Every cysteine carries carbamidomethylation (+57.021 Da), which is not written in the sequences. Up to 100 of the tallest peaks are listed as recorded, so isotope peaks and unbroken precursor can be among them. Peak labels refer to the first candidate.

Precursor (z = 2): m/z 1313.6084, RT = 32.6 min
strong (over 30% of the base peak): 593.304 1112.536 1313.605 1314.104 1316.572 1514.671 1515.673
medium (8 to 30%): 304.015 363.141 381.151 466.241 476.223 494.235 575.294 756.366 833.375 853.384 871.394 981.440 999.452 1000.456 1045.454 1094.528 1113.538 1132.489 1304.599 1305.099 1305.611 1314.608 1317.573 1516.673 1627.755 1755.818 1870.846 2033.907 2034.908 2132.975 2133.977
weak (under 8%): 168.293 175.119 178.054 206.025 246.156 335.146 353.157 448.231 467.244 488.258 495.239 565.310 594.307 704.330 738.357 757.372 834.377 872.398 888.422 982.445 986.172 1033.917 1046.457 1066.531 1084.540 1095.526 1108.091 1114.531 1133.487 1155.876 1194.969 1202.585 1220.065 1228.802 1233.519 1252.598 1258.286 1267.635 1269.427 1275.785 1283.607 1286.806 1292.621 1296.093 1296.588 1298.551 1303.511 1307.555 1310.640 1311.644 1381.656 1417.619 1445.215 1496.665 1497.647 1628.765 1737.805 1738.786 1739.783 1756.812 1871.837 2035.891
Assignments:
| m/z | ion |
|---|---|
| 175.119 | y1 |
| 246.156 | y2 |
| 353.157 | a4 |
| 363.141 | b4-H2O |
| 381.151 | b4 |
| 466.241 | a5 |
| 467.244 | a5 13C |
| 476.223 | b5-H2O |
| 488.258 | y4 |
| 494.235 | b5 |
| 495.239 | b5 13C |
| 565.310 | a6 |
| 575.294 | b6-H2O |
| 593.304 | b6 |
| 594.307 | b6 13C |
| 704.330 | y6 |
| 738.357 | b7-H2O |
| 756.366 | b7 |
| 757.372 | b7 13C |
| 833.375 | y7 |
| 834.377 | y7 13C |
| 853.384 | b8-H2O |
| 871.394 | b8 |
| 872.398 | b8 13C |
| 888.422 | b17-H2O++ |
| 981.440 | b9-H2O |
| 982.445 | b9-H2O 13C |
| 999.452 | b9 |
| 1000.456 | b9 13C |
| 1045.454 | y9 |
| 1046.457 | y9 13C |
| 1084.540 | a10 |
| 1094.528 | b10-H2O |
| 1095.526 | b10-H2O 13C |
| 1112.536 | b10 |
| 1113.538 | b10 13C |
| 1132.489 | y10 |
| 1133.487 | y10 13C |
| 1292.621 | b12-H2O |
| 1298.551 | y12-H2O |
| 1304.599 | parent-H2O++ |
| 1305.099 | parent-H2O++ 13C |
| 1305.611 | parent-H2O++ 13C2 |
| 1310.640 | b12 |
| 1311.644 | b12 13C |
| 1313.605 | parent++ |
| 1314.104 | parent++ 13C |
| 1314.608 | parent++ 13C2 |
| 1316.572 | y12 |
| 1317.573 | y12 13C |
| 1417.619 | y13 |
| 1496.665 | y14-H2O |
| 1497.647 | y14-NH3 |
| 1514.671 | y14 |
| 1515.673 | y14 13C |
| 1516.673 | y14 13C2 |
| 1627.755 | y15 |
| 1628.765 | y15 13C |
| 1737.805 | y16-H2O |
| 1738.786 | y16-NH3 |
| 1739.783 | y16-NH3 13C |
| 1755.818 | y16 |
| 1756.812 | y16 13C |
| 1870.846 | y17 |
| 1871.837 | y17 13C |
| 2033.907 | y18 |
| 2034.908 | y18 13C |
| 2132.975 | y19 |
| 2133.977 | y19 13C |
Candidate: EGGHIVYDQLPTPSSPDESENQAR [99%]
Modified residues: none | Calculated mass: 2625.1943 Da | Precursor mass error: +3.0 ppm | Backbone bonds with an ion: 16 of 23 | From protein: Arginase-2, mitochondrial (ARG2, P78540) | Protein positions: 328-351 | Taxon: Homo sapiens | Measured neutral mass: 2625.202 Da | Residues the ladder does not order: E1-H4, P13-S14, P16-D17, S19-E20, N21-Q22

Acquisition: Sampled organism(s): Homo sapiens. Single oocytes lysed in RapiGest, reduced with DTT, alkylated with iodoacetamide, digested with trypsin, desalted on StageTips; label-free LC-MS/MS on a Q Exactive HF. Experimental condition: material: oocyte (single cell); time: germinal vesicle stage; treatment: none (immature). Enzymatic digestion was performed using trypsin. Peptides were fragmented with HCD and the spectra were recorded on Q Exactive HF.